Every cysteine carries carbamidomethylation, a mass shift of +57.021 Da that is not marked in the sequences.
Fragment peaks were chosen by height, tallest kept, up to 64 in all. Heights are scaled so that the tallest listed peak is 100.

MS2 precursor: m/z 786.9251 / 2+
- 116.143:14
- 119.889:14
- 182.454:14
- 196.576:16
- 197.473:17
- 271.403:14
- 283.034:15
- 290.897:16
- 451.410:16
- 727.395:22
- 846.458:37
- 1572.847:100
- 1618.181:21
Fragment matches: 727.40 = y6, 846.46 = b8, 1572.85 = parent
Candidates:
1. LAVPGRHDPCVVPR, tentative
Observed mass: 1571.836 Da

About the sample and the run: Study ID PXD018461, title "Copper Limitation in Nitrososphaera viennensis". The biological material was derived from Nitrososphaera viennensis EN76. Conditions of this sample: strain: EN76; material: cells; treatment: copper limitation (TETA chelator); time: 13 days; extract: TRIzol protein extract. The digesting enzyme was trypsin. MS/MS acquired on Q Exactive Plus. Multiply charged fragments may be listed at their singly charged m/z, since the data were charge-deconvoluted.